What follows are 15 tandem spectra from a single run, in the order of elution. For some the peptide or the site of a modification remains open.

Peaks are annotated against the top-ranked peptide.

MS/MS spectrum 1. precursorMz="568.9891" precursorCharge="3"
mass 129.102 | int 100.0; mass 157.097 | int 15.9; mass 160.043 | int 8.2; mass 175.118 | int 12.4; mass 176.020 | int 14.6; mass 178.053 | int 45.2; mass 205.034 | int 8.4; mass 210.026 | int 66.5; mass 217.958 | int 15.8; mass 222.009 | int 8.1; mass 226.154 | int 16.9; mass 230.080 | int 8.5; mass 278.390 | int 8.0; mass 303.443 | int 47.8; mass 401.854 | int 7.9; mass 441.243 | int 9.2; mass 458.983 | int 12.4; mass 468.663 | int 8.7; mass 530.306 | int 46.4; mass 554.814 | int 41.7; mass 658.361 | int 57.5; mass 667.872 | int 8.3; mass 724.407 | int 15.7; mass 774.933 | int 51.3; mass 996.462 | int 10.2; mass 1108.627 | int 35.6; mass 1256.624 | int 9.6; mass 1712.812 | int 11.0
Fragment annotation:
- y1, 175.118
- y6, 530.306
- y7, 658.361
- y11, 1108.627
- y11++, 554.814
- y15++, 724.407
- y16++, 774.933
- b2, 157.097
- a2, 129.102
- int(PK), 226.154
Possible identities:
* GVTGGPKPPQKQGAGGIR | very likely
Intensity explained: 56% | Backbone bonds with an ion: 6 of 17 | Neutral mass: 1703.945 Da | Order not shown by the fragments: G1-V2, G4-K7, P8-K11, G13-I17

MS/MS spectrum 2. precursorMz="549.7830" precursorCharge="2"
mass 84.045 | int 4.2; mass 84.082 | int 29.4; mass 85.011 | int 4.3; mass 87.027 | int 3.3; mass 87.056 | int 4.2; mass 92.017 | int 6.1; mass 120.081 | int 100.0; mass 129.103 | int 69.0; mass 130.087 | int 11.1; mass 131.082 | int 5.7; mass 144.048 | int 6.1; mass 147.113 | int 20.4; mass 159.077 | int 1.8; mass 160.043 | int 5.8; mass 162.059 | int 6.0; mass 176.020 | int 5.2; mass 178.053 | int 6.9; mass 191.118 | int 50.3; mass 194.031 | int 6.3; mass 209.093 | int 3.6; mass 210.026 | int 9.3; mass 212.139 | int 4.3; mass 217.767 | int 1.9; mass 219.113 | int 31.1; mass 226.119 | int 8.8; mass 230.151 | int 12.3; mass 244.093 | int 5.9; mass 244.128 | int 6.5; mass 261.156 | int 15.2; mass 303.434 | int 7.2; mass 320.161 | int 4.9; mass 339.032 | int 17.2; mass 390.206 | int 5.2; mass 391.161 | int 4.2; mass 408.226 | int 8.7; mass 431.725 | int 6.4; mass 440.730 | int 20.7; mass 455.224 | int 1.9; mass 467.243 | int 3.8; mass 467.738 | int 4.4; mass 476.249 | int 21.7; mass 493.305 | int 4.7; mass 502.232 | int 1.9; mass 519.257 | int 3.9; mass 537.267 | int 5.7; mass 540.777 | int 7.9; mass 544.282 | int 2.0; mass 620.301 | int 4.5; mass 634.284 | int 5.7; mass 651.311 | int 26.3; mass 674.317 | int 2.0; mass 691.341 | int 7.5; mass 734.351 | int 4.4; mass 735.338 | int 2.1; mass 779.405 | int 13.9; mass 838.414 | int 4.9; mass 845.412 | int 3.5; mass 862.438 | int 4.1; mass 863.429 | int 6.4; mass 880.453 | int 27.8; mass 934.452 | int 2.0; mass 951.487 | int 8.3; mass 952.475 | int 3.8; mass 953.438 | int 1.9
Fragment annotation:
- y1, 147.113
- y2, 261.156
- y3, 408.226
- y4, 537.267
- y5, 651.311
- y6, 779.405
- y6++, 390.206
- y7, 880.453
- y7++, 440.730
- y8, 951.487
- y8++, 476.249
- b2, 219.113
- b3, 320.161
- b6, 691.341
- b7, 838.414
- y1-H2O, 129.103
- y1-NH3, 130.087
- y2-NH3, 244.128
- y4-H2O, 519.257
- y5-NH3, 634.284
- y7-H2O, 862.438
- y7-NH3, 863.429
- y7-H2O++, 431.725
- y8-H2O++, 467.243
- y8-NH3++, 467.738
- b6-NH3, 674.317
- b8-H2O, 934.452
- a2, 191.118
- prec-H2O++, 540.777
- int(TK-H2O), 212.139
- int(TK), 230.151
- int(NE), 244.093
- int(NEF), 391.161
- immonium E-H2O, 84.045
- immonium K-NH3, 84.082
- immonium N, 87.056
- immonium F, 120.081
Possible identities:
* FATKNEFNK | near certain
Intensity explained: 81% | Backbone bonds with an ion: 8 of 8 | Neutral mass: 1097.551 Da | Order not shown by the fragments: none

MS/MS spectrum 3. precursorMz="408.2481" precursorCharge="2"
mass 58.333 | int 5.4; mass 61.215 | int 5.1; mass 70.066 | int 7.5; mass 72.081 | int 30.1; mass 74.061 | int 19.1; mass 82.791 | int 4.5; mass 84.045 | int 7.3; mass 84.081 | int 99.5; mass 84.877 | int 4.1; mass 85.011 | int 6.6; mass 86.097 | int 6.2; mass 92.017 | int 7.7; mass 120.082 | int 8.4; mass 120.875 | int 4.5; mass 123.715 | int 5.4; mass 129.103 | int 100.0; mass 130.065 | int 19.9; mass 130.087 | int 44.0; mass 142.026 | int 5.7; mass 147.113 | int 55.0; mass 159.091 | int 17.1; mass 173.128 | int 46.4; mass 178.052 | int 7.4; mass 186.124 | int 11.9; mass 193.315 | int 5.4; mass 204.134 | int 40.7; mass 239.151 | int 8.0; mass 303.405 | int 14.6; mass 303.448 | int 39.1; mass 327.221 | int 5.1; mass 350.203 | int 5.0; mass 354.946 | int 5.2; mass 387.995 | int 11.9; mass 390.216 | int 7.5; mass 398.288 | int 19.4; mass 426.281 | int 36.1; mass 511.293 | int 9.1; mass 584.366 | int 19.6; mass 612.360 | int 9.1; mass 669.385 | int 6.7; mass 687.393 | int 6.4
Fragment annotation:
- y1, 147.113
- y2, 204.134
- y3, 390.216
- b4, 426.281
- b5, 612.360
- b6, 669.385
- y1-H2O, 129.103
- y1-NH3, 130.087
- y2-H2O, 186.124
- y6-NH3++, 350.203
- b2-NH3, 239.151
- a4, 398.288
- a5, 584.366
- immonium V, 72.081
- immonium K-NH3, 84.081
- immonium W, 159.091
Possible identities:
* VRAVWGK | long shot
Neutral mass: 814.482 Da

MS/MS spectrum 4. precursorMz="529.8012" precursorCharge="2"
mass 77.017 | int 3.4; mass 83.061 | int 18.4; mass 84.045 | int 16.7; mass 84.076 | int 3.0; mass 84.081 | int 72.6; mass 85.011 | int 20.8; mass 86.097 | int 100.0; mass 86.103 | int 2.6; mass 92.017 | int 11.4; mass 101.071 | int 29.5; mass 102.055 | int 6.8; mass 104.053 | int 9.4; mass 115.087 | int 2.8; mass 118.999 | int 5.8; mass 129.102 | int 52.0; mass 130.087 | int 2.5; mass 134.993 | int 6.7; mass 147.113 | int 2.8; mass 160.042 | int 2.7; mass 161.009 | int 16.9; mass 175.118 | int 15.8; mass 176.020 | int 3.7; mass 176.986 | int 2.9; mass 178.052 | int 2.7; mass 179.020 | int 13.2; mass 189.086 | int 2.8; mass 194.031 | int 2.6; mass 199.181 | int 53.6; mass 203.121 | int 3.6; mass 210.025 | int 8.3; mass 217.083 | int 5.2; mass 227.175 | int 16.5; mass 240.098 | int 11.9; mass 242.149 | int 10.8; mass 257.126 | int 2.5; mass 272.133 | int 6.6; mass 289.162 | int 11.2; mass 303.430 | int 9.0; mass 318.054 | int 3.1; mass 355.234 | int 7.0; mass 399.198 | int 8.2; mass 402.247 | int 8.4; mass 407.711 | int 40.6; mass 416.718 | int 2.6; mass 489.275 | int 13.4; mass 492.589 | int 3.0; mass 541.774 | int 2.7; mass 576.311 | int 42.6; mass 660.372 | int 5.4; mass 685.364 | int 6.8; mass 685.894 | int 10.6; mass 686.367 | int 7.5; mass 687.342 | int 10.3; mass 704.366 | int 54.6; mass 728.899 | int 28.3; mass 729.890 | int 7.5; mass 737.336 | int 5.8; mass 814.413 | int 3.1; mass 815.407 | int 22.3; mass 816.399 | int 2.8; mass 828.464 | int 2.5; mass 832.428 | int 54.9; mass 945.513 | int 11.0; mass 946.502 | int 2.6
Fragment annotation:
- y1, 175.118
- y2, 289.162
- y3, 402.247
- y4, 489.275
- y5, 576.311
- y6, 704.366
- y7, 832.428
- y7++, 416.718
- y8, 945.513
- b2, 227.175
- b3, 355.234
- y2-NH3, 272.133
- y6-NH3, 687.342
- y7-H2O, 814.413
- y7-NH3, 815.407
- y7-H2O++, 407.711
- a2, 199.181
- int(LQ), 242.149
- int(QQ), 257.126
- immonium Q-NH3, 84.045
- immonium L/I, 86.097
- immonium Q, 101.071
Possible identities:
* ILQQSSINR | near certain
Intensity explained: 57% | Backbone bonds with an ion: 8 of 8 | Neutral mass: 1057.588 Da | Order not shown by the fragments: none

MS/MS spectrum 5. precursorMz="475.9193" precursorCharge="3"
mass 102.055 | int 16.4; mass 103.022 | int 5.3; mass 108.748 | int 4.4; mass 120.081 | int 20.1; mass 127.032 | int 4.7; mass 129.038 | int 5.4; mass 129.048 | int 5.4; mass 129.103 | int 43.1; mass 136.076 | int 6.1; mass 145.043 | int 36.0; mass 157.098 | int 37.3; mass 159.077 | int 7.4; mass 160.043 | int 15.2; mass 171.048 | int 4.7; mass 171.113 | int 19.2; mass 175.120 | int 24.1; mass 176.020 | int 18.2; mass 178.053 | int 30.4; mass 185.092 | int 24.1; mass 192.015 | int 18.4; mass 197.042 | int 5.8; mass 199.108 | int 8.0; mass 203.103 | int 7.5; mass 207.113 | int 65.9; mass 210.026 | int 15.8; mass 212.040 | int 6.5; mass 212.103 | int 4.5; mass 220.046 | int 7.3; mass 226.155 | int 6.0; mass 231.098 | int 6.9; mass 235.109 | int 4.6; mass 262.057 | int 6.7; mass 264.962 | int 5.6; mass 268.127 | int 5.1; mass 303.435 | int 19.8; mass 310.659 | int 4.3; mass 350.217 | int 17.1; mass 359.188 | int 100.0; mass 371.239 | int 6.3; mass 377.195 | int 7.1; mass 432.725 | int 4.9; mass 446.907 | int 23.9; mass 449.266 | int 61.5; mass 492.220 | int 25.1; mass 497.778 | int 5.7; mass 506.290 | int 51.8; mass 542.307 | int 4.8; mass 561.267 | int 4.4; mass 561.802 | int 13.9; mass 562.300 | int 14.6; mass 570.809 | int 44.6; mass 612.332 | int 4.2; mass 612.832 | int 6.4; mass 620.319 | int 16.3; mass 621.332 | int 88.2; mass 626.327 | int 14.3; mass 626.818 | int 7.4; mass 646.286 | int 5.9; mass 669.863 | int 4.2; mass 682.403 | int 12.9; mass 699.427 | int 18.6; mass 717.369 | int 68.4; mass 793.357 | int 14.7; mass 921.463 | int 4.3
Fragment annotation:
- y1, 175.120
- y6, 699.427
- y6++, 350.217
- y8++, 449.266
- y9++, 506.290
- y10++, 570.809
- y11++, 621.332
- y12++, 669.863
- y12+++, 446.907
- b2, 185.092
- b12++, 626.327
- y6-NH3, 682.403
- y9-NH3++, 497.778
- y10-H2O++, 561.802
- y10-NH3++, 562.300
- y11-H2O++, 612.332
- b3-H2O, 268.127
- a2, 157.098
- immonium E, 102.055
- y11-H2O++ isotope, 612.832
Possible identities:
* SPTENPTPALSRR | near certain
Intensity explained: 42% | Backbone bonds with an ion: 7 of 12 | Neutral mass: 1424.736 Da | Order not shown by the fragments: P6-T7, P8-R12

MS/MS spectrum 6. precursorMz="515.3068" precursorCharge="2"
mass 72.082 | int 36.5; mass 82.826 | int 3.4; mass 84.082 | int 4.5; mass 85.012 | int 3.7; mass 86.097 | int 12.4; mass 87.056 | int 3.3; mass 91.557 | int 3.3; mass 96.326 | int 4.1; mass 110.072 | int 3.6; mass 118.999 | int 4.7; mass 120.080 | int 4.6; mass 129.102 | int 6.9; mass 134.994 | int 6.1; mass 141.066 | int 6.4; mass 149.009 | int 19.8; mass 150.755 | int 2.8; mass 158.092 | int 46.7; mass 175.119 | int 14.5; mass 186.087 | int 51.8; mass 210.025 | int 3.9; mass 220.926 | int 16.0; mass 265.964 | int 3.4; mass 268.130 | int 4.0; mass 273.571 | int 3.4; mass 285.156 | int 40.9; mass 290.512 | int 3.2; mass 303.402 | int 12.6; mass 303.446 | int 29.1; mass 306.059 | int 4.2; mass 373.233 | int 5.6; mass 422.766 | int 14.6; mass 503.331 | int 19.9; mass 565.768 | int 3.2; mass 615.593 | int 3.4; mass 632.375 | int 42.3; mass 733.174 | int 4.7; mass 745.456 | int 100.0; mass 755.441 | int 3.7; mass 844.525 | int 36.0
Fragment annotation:
- y1, 175.119
- y4, 503.331
- y5, 632.375
- y6, 745.456
- y6++, 373.233
- y7, 844.525
- y7++, 422.766
- b2, 186.087
- b3, 285.156
- b3-NH3, 268.130
- a1, 87.056
- a2, 158.092
- immonium V, 72.082
- immonium K-NH3, 84.082
- immonium L/I, 86.097
Possible identities:
* NAVLESKLR | very likely
Intensity explained: 73% | Backbone bonds with an ion: 5 of 8 | Neutral mass: 1028.599 Da | Order not shown by the fragments: N1-A2, S6-L8

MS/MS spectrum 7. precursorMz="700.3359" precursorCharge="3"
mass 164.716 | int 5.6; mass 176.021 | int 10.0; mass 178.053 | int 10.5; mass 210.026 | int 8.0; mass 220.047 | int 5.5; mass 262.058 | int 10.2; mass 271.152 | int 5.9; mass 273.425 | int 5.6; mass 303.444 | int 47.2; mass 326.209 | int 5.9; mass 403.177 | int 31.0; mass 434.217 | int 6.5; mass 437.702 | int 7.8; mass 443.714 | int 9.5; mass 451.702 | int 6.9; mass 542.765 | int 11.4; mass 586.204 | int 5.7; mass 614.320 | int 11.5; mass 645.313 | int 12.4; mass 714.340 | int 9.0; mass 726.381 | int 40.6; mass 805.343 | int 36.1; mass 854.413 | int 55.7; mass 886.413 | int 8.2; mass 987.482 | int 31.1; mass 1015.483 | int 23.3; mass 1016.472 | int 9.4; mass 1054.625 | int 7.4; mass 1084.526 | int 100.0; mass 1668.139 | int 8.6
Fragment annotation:
- y7++, 443.714
- y9, 1084.526
- y9++, 542.765
- b2, 271.152
- b3, 434.217
- b5, 645.313
- b6, 805.343
- b6++, 403.177
- b7++, 451.702
- b8, 1015.483
- a8, 987.482
Possible identities:
* NRYPNC[+57.0215]PLPTC[+57.0215]PNPKDR | near certain
Intensity explained: 50% | Backbone bonds with an ion: 7 of 16 | Neutral mass: 2097.986 Da | Order not shown by the fragments: N1-R2, P4-N5, P9-T10, C11-R17

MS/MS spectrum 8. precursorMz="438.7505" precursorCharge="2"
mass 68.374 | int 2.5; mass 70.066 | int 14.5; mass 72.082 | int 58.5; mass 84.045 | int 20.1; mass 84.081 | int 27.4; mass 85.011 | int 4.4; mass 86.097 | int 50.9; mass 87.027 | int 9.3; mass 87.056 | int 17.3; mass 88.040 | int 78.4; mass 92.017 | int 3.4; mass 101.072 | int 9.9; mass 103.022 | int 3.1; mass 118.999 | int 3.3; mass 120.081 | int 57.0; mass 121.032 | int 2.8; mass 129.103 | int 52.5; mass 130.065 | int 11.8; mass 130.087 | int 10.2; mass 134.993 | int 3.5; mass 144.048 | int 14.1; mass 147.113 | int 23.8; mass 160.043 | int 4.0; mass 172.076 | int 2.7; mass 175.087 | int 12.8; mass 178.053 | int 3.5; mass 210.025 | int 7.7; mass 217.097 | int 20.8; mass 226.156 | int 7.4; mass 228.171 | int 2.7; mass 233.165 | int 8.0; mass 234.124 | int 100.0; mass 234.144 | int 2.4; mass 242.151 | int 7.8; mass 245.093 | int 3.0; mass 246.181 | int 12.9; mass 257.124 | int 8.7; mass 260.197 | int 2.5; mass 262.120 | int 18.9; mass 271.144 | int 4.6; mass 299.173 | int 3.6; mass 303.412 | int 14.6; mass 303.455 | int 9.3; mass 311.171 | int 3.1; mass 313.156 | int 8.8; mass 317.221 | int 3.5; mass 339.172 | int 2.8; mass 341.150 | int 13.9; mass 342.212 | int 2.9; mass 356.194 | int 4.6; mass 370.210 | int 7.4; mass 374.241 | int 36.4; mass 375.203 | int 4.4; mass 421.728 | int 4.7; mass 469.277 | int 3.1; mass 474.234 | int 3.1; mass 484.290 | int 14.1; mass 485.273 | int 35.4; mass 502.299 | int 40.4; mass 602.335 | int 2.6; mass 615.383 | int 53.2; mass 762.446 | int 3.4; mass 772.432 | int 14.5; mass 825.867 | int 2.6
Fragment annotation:
- y1, 147.113
- y2, 246.181
- y3, 317.221
- y4, 374.241
- y5, 502.299
- y6, 615.383
- y7, 762.446
- b2, 262.120
- b3, 375.203
- y1-H2O, 129.103
- y1-NH3, 130.087
- y2-H2O, 228.171
- y5-NH3, 485.273
- b2-NH3, 245.093
- a1, 87.056
- a2, 234.124
- int(IQ), 242.151
- int(QGA), 257.124
- int(IQG), 299.173
- int(QGAV), 356.194
- int(IQGA), 370.210
- immonium V, 72.082
- immonium Q-NH3, 84.045
- immonium K-NH3, 84.081
- immonium L/I, 86.097
- immonium Q, 101.072
- immonium F, 120.081
Possible identities:
* NFIQGAVK | near certain
Intensity explained: 67% | Backbone bonds with an ion: 7 of 7 | Neutral mass: 875.486 Da | Order not shown by the fragments: none

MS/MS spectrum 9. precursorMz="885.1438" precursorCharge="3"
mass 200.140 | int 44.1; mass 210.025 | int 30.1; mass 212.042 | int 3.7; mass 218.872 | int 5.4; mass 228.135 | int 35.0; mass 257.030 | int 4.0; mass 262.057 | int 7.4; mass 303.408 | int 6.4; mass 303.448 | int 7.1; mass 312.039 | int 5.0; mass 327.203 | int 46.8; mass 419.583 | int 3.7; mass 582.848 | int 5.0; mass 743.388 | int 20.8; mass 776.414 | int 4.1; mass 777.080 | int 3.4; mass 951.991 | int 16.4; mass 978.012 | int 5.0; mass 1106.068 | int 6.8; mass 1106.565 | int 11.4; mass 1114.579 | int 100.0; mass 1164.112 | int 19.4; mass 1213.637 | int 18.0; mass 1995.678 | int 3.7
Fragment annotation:
- y16++, 951.991
- y19++, 1114.579
- y20++, 1164.112
- y20+++, 776.414
- y21++, 1213.637
- b2, 228.135
- b3, 327.203
- y19-NH3++, 1106.068
- a2, 200.140
- y19-NH3++ isotope, 1106.565
Possible identities:
* NIVVPLDSLC[+57.0215]KEKENTNRPTVAR | toss-up
Neutral mass: 2652.410 Da

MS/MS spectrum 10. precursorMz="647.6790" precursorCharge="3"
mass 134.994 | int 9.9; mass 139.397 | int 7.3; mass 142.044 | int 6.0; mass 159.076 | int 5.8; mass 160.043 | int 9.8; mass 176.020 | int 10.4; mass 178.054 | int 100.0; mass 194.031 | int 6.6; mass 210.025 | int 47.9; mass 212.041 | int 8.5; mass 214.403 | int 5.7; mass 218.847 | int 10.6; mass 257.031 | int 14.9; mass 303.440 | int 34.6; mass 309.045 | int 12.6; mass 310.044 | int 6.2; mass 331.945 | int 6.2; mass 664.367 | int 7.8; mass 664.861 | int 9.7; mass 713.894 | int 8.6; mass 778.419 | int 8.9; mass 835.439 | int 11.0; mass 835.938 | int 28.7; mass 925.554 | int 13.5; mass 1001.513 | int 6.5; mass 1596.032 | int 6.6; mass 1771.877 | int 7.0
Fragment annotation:
- y11++, 664.367
- y12++, 713.894
- y13++, 778.419
- y14++, 835.439
- b2, 159.076
Possible identities:
* SAINEVVTREC[+57.0215]TIHLAK | very likely
Intensity explained: 10% | Backbone bonds with an ion: 5 of 16 | Neutral mass: 1940.015 Da | Order not shown by the fragments: S1-A2, V7-K17

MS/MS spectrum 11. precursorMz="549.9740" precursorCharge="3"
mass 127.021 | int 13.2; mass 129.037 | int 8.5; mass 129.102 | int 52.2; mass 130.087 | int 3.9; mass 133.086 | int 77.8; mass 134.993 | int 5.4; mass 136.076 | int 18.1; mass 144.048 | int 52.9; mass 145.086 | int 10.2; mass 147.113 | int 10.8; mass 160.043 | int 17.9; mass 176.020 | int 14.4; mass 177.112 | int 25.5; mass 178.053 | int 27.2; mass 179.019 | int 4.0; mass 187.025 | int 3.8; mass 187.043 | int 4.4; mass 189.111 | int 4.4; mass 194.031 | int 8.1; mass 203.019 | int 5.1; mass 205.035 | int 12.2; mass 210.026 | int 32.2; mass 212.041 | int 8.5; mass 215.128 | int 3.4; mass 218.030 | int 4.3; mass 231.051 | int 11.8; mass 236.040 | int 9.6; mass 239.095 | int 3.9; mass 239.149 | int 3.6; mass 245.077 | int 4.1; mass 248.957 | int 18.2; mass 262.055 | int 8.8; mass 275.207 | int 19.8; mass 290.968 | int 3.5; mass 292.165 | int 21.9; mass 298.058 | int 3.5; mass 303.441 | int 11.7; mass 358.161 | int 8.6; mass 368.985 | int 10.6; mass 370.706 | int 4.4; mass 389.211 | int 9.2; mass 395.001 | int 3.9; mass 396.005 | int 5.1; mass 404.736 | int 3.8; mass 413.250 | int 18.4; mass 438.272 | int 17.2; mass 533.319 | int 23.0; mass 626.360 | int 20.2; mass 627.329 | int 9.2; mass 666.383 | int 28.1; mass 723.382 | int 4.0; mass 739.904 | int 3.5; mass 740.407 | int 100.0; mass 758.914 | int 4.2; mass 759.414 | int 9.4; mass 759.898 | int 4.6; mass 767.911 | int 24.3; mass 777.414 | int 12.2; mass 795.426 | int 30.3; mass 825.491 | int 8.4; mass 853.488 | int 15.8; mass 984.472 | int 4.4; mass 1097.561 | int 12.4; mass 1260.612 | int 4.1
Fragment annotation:
- y1, 147.113
- y2, 275.207
- y3, 438.272
- y5, 666.383
- y6, 795.426
- y13++, 767.911
- b6, 626.360
- b7, 740.407
- b7++, 370.706
- b8, 853.488
- b10, 1097.561
- y1-H2O, 129.102
- y1-NH3, 130.087
- y6-H2O, 777.414
- y6-H2O++, 389.211
- y13-H2O++, 758.914
- b7-NH3, 723.382
- a8, 825.491
- int(IED), 358.161
- immonium Y, 136.076
Possible identities:
* LGIRADNIEDIYKK | near certain
Intensity explained: 43% | Backbone bonds with an ion: 9 of 13 | Neutral mass: 1646.900 Da | Order not shown by the fragments: G2-D6

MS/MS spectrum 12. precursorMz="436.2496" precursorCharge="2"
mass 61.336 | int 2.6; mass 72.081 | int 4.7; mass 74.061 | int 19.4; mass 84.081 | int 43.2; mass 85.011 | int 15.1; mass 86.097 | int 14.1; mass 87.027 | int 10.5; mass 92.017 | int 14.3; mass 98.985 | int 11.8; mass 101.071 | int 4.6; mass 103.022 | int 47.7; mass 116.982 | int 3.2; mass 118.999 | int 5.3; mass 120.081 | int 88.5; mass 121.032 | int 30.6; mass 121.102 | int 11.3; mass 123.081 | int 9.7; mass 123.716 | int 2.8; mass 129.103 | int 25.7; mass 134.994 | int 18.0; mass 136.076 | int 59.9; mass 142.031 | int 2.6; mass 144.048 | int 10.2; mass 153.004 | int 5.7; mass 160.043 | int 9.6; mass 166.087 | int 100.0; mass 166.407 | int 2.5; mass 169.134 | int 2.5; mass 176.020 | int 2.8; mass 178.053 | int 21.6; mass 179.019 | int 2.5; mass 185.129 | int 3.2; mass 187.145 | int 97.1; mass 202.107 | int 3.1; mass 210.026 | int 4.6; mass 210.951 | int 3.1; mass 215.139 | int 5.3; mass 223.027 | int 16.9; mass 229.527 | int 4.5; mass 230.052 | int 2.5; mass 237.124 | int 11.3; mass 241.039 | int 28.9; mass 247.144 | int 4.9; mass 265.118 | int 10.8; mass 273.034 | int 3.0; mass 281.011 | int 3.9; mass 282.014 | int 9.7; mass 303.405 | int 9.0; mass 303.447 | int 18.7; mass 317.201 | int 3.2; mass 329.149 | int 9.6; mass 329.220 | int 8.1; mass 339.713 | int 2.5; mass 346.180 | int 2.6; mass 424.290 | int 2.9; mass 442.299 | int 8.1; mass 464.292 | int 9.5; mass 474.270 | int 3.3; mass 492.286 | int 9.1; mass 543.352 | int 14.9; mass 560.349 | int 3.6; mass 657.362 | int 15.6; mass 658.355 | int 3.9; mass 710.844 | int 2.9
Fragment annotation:
- y1, 166.087
- y2, 329.149
- y5, 657.362
- b2, 215.139
- b4, 442.299
- b5, 543.352
- b4-H2O, 424.290
- a1, 74.061
- a2, 187.145
- int(TY-CO), 237.124
- int(TY), 265.118
- int(KVT), 329.220
- immonium V, 72.081
- immonium K-NH3, 84.081
- immonium L/I, 86.097
- immonium F, 120.081
- immonium Y, 136.076
Possible identities:
* TIKVTYF | long shot
Neutral mass: 870.485 Da

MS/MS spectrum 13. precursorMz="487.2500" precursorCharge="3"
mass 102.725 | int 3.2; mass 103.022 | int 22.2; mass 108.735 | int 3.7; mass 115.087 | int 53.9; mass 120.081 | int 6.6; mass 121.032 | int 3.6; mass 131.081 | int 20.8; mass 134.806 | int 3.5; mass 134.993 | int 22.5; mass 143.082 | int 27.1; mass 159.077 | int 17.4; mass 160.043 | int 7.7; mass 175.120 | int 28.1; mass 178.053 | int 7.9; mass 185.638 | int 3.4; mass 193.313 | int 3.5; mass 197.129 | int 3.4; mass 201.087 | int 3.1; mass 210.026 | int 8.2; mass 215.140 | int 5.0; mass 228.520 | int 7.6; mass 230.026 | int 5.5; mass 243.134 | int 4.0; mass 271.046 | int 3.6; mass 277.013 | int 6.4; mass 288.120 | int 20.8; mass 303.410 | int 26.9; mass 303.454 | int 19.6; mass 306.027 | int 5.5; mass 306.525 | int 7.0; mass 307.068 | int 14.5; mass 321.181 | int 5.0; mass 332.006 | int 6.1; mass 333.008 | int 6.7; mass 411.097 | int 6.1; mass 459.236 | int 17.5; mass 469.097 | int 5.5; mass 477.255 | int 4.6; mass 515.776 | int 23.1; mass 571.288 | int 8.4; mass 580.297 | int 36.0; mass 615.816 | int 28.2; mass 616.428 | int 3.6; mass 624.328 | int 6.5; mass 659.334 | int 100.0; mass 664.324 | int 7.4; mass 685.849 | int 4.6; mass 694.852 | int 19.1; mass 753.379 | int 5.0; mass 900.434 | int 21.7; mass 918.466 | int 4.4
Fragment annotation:
- y1, 175.120
- y4++, 321.181
- y6++, 459.236
- y7++, 515.776
- y8++, 580.297
- y9++, 615.816
- y10++, 659.334
- y11++, 694.852
- b2, 143.082
- y3-NH3, 477.255
- y4-NH3, 624.328
- y5-NH3, 753.379
- y6-NH3, 900.434
- y8-H2O++, 571.288
- y11-H2O++, 685.849
- a2, 115.087
- int(AS-CO), 131.081
- int(AS), 159.077
- int(AE), 201.087
- int(EI-CO), 215.140
- int(EI), 243.134
- int(SAE), 288.120
- immonium F, 120.081
Possible identities:
* AASAEIFEFYRR | near certain
Intensity explained: 67% | Backbone bonds with an ion: 8 of 11 | Neutral mass: 1458.728 Da | Order not shown by the fragments: F7-E8, F9-R11

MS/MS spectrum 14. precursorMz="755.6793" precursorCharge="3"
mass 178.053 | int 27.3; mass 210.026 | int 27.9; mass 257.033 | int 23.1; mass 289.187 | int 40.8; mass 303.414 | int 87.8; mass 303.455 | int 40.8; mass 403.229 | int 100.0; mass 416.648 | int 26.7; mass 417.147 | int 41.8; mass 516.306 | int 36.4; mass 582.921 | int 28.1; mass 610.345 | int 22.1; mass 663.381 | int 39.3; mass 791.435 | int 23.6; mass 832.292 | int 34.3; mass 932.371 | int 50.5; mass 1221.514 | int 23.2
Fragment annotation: no ion series assigned
Possible identities: none found
Neutral mass: 2264.016 Da

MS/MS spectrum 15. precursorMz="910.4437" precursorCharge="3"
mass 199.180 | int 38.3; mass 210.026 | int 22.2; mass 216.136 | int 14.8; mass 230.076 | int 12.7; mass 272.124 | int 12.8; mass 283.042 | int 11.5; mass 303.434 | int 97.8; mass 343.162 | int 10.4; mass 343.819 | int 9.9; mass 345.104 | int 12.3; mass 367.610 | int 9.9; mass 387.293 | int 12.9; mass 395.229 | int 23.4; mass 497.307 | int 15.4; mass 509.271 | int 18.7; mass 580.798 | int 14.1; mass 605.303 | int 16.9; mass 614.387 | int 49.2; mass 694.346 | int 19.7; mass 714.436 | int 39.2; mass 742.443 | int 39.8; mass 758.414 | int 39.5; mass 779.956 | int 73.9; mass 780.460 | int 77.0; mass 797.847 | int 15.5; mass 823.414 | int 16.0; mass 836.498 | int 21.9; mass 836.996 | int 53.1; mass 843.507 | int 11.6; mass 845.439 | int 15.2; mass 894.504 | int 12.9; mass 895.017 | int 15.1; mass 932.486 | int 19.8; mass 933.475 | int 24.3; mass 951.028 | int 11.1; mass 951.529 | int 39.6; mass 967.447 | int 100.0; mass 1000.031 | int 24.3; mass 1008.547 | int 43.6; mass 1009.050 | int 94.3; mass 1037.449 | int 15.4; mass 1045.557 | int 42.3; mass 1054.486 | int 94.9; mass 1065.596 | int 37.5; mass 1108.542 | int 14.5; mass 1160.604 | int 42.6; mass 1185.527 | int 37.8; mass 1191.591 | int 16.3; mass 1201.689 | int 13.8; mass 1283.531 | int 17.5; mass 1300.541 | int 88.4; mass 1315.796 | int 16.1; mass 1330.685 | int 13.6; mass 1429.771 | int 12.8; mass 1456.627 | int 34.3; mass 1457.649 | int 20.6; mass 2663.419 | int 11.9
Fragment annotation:
- y3, 395.229
- y4, 509.271
- y6, 694.346
- y9, 967.447
- y10, 1054.486
- y11, 1185.527
- y12, 1300.541
- y14, 1456.627
- b6, 614.387
- b7, 742.443
- b8, 843.507
- b11, 1160.604
- b11++, 580.798
- b13, 1330.685
- b14, 1429.771
- y10-NH3, 1037.449
- y12-NH3, 1283.531
- b5-H2O, 497.307
- int(GVD), 272.124
Possible identities:
* SVSKLVQTMEGLGVDMSGSENANFTK | near certain
Intensity explained: 38% | Backbone bonds with an ion: 13 of 25 | Neutral mass: 2728.309 Da | Order not shown by the fragments: S1-V6, M9-G11, G18-E20, N21-A22, F24-K26

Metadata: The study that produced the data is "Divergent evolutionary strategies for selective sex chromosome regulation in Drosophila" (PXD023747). Sample origin: Drosophila virilis. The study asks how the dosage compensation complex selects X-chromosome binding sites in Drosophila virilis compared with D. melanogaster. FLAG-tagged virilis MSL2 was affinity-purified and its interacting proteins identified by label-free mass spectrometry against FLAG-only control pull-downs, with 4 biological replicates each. FLAG pull-down; on-bead trypsin digestion, reduction, alkylation, desalting; Ultimate 3000 nanoLC, 15 cm ReproSil C18-AQ column, 50-min acetonitrile gradient; Q Exactive HF, data-dependent top-10 acquisition, label-free. Recorded for this sample: treatment: FLAG-only control pull-down; extract: anti-FLAG affinity purification, on-bead tryptic digest. The peptides result from digestion with trypsin. For these measurements the instrument was Q Exactive HF and fragmentation was done by HCD.